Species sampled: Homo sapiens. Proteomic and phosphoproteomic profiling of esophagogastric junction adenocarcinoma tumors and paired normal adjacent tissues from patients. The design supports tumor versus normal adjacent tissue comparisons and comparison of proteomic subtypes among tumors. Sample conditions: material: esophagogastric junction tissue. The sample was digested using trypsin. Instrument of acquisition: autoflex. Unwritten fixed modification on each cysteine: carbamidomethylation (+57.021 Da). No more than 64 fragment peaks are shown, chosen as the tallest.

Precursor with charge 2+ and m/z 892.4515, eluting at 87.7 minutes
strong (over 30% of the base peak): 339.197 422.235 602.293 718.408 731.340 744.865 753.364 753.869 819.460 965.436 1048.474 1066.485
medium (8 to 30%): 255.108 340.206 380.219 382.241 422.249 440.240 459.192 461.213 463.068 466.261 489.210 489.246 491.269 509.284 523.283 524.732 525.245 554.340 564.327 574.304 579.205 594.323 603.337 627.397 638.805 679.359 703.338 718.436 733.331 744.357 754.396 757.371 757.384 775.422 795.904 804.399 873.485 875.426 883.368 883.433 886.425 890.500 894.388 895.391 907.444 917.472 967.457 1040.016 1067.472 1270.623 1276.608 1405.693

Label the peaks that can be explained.
380.219 (y3); 718.408 (y6); 819.460 (y7); 890.500 (y8); 489.210 (b5); 602.293 (b6); 731.340 (b7); 894.388 (b8); 965.436 (b9); 1066.485 (b10); 1276.608 (b12); 873.485 (y8-17); 1048.474 (b10-18); 461.213 (a5); 574.304 (a6); 703.338 (a7); 883.433 (precursor-18(2+)); 895.391 (b8 iso1)

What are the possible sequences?
  AGTCVLEYATPLQTLF (99%)

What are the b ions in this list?
b5, b6, b7, b8, b9, b10 and b12.

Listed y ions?
y3, y6, y7 and y8.